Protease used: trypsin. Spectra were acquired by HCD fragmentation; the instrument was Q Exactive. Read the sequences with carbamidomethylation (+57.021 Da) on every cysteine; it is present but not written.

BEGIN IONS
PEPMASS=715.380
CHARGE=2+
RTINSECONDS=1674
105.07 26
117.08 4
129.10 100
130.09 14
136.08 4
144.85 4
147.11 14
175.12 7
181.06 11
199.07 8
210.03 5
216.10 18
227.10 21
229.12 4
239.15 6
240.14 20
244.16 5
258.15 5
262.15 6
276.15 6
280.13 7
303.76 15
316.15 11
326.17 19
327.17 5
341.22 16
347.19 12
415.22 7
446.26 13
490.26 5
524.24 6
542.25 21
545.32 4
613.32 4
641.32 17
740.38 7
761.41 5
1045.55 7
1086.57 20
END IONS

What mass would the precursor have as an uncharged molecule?
1428.745 Da; that is (m/z − 1.00728) times 2.

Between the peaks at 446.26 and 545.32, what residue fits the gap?
Subtraction gives 99.06, which matches the residue mass of valine (V) (99.07).

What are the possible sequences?
SQKPEVSEVVAEK 0.99

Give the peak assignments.
m/z 129.10: y1-18
m/z 130.09: y1-17
m/z 147.11: y1
m/z 199.07: b2-17
m/z 216.10: b2
m/z 258.15: y2-18
m/z 276.15: y2
m/z 316.15: int(EVS)
m/z 326.17: b6-18(2+)
m/z 327.17: b3-17
m/z 347.19: y3
m/z 415.22: int(VSEV)
m/z 446.26: y4
m/z 542.25: int(PEVSE)
m/z 545.32: y5
m/z 641.32: int(PEVSEV)
m/z 761.41: y7
m/z 1086.57: y10

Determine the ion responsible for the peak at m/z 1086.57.
You are looking at y10 at m/z 1086.57, which corresponds to the last 10 residues (PEVSEVVAEK), charge 1+.

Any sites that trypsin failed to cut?
No missed sites.